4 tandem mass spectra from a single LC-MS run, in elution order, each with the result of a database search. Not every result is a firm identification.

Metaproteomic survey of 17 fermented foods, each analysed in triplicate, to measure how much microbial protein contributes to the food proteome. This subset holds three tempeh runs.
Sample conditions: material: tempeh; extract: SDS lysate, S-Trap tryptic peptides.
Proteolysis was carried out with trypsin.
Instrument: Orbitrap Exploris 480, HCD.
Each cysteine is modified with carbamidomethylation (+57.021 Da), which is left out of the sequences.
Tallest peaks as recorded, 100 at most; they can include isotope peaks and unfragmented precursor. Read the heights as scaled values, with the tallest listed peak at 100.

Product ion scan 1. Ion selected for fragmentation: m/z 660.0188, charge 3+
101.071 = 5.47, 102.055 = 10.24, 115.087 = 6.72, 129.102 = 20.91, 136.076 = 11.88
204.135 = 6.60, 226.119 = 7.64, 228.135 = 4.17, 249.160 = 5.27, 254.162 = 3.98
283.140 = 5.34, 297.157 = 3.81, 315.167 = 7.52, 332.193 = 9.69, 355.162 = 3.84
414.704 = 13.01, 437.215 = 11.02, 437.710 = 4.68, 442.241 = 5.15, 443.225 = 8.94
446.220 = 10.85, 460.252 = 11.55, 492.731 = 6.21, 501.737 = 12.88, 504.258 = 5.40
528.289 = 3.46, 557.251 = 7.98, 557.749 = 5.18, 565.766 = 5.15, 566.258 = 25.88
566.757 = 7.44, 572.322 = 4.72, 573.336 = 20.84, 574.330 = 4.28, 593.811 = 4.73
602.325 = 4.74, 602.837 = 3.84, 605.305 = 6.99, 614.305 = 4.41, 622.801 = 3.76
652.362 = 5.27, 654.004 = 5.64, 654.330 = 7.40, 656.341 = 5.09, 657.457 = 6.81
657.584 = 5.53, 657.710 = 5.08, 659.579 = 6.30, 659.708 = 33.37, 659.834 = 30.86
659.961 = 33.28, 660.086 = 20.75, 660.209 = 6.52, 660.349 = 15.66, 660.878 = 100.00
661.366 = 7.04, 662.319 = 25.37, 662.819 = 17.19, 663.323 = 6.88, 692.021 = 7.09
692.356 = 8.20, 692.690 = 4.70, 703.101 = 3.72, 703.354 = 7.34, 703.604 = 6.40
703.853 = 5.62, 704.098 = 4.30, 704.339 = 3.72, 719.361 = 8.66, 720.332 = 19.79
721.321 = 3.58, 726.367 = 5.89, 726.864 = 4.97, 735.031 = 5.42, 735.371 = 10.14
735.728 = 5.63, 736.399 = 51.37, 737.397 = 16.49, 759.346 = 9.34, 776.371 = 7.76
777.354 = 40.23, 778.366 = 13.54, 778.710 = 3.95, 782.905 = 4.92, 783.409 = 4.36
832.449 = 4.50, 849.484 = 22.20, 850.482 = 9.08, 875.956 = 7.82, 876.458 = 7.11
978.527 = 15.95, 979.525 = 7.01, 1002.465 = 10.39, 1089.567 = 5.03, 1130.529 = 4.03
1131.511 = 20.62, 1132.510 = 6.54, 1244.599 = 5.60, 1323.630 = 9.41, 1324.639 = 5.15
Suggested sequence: GGLSVIKPPTDEQQQRPQ
ID confidence: 0.90
Cleavages seen: 7 of 17
Measured neutral mass: 1977.035 Da
Termini: one end was not made by the enzyme
Peak annotations:
528.289,y4
656.341,y5
1323.630,y11
662.319,y11^2
726.367,y12^2
782.905,y13^2
832.449,y14^2
875.956,y15^2
228.135,b3
315.167,b4
226.119,y2-H2O
297.157,b4-H2O
101.071,imm(Q)
102.055,imm(E)
662.819,y11^2 13C
663.323,y11^2 13C2
726.864,y12^2 13C
783.409,y13^2 13C
876.458,y15^2 13C
1324.639,y11 13C

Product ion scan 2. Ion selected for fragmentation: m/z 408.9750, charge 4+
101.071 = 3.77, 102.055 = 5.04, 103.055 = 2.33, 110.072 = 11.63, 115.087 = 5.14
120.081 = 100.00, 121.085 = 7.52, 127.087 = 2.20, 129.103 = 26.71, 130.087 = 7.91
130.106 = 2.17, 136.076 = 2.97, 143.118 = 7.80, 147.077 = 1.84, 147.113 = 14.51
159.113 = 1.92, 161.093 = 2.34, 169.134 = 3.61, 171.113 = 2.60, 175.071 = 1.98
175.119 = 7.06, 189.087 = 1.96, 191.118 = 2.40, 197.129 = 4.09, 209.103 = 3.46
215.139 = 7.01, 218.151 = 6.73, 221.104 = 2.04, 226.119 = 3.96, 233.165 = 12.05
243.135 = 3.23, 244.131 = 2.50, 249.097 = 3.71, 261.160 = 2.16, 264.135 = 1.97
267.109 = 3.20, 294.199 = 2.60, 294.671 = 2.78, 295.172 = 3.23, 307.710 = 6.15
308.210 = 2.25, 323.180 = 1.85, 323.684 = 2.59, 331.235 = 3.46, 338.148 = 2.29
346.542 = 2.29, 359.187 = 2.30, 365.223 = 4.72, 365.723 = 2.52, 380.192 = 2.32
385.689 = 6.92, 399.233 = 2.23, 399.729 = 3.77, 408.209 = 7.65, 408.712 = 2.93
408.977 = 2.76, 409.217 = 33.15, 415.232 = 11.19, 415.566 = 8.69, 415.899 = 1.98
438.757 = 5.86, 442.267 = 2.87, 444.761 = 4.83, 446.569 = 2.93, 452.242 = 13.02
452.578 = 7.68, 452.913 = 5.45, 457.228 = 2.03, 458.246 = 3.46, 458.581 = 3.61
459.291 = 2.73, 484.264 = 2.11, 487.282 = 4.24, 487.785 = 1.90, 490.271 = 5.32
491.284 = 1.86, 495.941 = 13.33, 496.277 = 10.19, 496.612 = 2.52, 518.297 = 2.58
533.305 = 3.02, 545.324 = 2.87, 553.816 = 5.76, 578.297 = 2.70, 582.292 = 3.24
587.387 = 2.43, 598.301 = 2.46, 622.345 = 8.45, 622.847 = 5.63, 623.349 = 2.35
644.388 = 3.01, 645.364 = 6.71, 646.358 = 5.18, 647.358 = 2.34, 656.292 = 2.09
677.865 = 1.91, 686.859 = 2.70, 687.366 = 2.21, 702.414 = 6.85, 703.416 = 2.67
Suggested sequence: FLEHAFSVDKQIAK
ID confidence: 0.99
Cleavages seen: 12 of 13
Measured neutral mass: 1631.871 Da
Termini: one end was not made by the enzyme
Peak annotations:
147.113,y1
218.151,y2
331.235,y3
459.291,y4
587.387,y5
294.199,y5^2
702.414,y6
444.761,y8^2
518.297,y9^2
553.816,y10^2
622.345,y11^2
415.232,y11^3
686.859,y12^2
458.246,y12^3
495.941,y13^3
261.160,b2
264.135,b4^2
598.301,b5
129.103,y1-H2O
130.087,y1-NH3
442.267,y4-NH3
677.865,y12-H2O^2
457.228,b8-H2O^2
233.165,a2
408.977,parent^4
209.103,internal HA
215.139,internal LE-CO
243.135,internal LE
244.131,internal DK
249.097,internal EH-H2O
267.109,internal EH
338.148,internal EHA
380.192,internal LEH
101.071,imm(Q)
102.055,imm(E)
110.072,imm(H)
120.081,imm(F)
121.085,imm(F) 13C
130.106,y1-H2O 13C
415.566,y11^3 13C
415.899,y11^3 13C2
458.581,y12^3 13C
496.277,y13^3 13C
496.612,y13^3 13C2
622.847,y11^2 13C
623.349,y11^2 13C2
687.366,y12^2 13C
703.416,y6 13C

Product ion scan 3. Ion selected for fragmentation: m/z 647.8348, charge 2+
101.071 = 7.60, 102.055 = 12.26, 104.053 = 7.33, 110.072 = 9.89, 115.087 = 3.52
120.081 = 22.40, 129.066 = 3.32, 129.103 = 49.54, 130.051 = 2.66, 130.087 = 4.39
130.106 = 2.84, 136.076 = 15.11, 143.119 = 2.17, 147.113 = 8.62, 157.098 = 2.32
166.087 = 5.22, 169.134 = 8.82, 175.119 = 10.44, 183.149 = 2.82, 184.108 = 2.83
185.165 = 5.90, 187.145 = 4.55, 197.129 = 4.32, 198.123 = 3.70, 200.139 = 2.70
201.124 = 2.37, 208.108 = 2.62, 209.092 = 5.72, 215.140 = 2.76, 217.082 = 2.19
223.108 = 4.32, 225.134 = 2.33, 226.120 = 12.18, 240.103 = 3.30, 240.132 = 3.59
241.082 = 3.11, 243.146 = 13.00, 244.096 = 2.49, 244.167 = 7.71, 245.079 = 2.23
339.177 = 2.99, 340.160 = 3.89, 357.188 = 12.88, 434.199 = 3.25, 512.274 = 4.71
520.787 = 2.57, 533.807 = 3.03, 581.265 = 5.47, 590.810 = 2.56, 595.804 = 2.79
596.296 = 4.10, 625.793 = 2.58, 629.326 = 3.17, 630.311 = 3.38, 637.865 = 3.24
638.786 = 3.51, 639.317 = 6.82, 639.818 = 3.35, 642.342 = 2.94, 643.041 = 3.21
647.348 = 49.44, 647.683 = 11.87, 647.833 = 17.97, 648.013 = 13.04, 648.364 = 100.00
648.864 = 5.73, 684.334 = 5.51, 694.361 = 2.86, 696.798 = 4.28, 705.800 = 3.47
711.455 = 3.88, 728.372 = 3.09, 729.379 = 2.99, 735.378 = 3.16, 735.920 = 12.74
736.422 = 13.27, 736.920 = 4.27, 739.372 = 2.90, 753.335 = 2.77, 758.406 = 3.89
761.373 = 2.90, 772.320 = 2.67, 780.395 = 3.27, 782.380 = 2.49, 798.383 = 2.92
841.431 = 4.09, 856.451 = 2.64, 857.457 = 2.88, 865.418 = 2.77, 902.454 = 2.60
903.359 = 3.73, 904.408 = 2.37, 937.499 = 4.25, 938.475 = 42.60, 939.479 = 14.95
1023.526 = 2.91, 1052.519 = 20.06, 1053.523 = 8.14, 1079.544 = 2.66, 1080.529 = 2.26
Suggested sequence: NKNPFLFGSN(+0.98)R
ID confidence: 0.95
Cleavages seen: 6 of 10
Measured neutral mass: 1293.655 Da
Peak annotations:
175.119,y1
434.199,y4
581.265,y5
938.475,y8
1052.519,y9
590.810,y10^2
243.146,b2
357.188,b3
225.134,b2-H2O
226.120,b2-NH3
339.177,b3-H2O
340.160,b3-NH3
639.317,parent-NH3^2
647.833,parent^2
120.081,imm(F)
639.818,parent-NH3^2 13C
939.479,y8 13C
1053.523,y9 13C

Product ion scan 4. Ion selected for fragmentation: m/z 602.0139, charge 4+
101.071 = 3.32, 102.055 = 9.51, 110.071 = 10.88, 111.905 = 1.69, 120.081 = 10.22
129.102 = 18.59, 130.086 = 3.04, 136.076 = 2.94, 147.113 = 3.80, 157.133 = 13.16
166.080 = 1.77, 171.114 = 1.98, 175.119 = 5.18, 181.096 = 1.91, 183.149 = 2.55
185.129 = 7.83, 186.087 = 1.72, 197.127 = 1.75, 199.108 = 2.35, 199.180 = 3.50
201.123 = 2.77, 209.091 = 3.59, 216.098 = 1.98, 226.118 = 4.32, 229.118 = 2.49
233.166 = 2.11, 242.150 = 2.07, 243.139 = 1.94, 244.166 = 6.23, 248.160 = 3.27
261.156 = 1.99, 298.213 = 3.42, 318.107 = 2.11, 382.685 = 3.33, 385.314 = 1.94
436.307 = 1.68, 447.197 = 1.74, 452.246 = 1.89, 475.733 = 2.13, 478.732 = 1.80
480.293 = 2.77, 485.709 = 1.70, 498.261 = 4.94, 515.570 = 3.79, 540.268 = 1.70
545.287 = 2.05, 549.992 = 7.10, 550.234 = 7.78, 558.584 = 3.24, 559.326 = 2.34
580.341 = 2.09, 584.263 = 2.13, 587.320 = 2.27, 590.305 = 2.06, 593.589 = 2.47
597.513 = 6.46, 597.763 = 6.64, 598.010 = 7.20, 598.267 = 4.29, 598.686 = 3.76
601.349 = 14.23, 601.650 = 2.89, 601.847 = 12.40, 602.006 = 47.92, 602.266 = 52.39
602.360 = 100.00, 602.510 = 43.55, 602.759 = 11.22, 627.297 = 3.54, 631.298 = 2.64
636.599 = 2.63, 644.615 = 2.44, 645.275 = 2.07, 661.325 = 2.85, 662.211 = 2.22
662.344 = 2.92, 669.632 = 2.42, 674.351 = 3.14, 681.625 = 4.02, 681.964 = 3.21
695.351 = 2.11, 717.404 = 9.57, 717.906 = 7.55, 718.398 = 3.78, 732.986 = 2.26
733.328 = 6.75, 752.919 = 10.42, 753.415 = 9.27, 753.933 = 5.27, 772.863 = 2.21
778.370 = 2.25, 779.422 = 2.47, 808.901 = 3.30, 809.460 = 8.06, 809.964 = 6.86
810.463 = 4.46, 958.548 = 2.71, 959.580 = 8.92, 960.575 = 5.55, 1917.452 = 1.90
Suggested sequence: unknown
Measured neutral mass: 2404.026 Da